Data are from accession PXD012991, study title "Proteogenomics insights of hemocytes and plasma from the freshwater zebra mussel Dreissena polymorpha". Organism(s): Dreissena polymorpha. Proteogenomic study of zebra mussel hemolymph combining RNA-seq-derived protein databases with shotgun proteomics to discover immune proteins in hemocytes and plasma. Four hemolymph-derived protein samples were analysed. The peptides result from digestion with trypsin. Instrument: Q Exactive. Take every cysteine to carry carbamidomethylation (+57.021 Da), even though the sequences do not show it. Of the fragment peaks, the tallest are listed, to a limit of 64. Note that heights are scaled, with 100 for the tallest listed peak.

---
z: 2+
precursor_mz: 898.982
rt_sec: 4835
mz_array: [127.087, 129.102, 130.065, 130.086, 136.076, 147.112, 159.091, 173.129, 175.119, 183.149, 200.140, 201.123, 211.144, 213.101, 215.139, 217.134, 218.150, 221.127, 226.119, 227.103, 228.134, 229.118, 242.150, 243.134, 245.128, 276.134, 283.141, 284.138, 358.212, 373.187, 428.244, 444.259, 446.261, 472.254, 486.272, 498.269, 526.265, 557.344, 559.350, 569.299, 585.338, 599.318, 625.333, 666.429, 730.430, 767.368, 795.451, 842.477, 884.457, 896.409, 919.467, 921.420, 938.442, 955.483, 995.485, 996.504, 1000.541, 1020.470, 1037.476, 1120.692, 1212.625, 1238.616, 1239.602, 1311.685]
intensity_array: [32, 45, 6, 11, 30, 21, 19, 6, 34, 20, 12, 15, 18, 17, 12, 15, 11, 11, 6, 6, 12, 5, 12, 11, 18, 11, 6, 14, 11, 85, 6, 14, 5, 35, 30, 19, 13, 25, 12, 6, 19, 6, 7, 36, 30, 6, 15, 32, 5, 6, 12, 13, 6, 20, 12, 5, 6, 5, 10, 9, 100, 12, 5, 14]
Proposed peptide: IPFQVPDSAPWIEVAK
Confidence: high
Mods: none
Molecular formula: C86H129N19O23
Monoisotopic mass: 1795.9509 Da
Matched intensity: 56%
Bond coverage: 11 of 15
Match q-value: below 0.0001
Protein's organism: Dreissena polymorpha
Interpreted peaks: 129.102 is y1-18; 130.086 is y1-17; 147.112 is y1; 159.091 is W immonium; 183.149 is a2; 200.140 is y2-18; 201.123 is y2-17; 211.144 is b2; 218.150 is y2; 358.212 is b3; 373.187 is int(PFQ); 428.244 is y4-18; 446.261 is y4; 472.254 is int(PFQV); 486.272 is b4; 526.265 is int(PWIE); 557.344 is a5; 559.350 is y5; 585.338 is b5; 625.333 is int(PWIEV); 842.477 is y7; 884.457 is b8; 955.483 is b9; 1000.541 is y9; 1212.625 is y11; 1238.616 is b11; 1311.685 is y12